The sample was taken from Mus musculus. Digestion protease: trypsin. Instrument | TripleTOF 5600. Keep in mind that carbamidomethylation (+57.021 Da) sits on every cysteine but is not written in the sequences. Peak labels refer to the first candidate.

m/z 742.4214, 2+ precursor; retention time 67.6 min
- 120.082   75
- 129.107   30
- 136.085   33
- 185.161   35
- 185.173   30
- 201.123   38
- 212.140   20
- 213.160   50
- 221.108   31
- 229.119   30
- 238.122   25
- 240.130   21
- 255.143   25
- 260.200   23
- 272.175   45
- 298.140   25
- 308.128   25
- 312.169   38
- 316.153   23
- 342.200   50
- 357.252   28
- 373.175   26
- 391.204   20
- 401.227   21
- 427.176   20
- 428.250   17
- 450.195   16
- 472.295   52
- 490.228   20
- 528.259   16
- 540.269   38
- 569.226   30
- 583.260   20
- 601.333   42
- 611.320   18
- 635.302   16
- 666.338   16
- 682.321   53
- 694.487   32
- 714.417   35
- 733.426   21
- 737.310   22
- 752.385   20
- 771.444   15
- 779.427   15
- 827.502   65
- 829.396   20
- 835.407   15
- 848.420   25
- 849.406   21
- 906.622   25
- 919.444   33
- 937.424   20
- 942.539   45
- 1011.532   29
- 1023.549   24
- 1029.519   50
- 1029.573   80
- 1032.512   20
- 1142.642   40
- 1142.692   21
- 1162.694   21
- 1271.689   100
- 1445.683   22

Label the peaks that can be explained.
mz,ion
1271.689,y11
1029.573,y9
827.502,y7
472.295,y4
213.160,b2
342.200,b3
942.539,y8
272.175,y2
601.333,y5
1142.642,y10
714.417,y6
1011.532,y9-H2O
255.143,y2-NH3
298.140,internal LSD-H2O
316.153,internal LSD
733.426,precursor-H2O++

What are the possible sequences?
LVELSDLIESIPR
Chance of being right: 0.99

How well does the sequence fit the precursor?
Calculated m/z 742.4220 implies an error of -0.7 ppm.

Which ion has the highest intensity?
The signal at m/z 1271.689 is annotated y11: the last 11 residues (ELSDLIESIPR), charge 1+.

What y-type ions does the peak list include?
y2, y4, y5, y6, y7, y8, y9, y10 and y11.

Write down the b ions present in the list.
b2 and b3.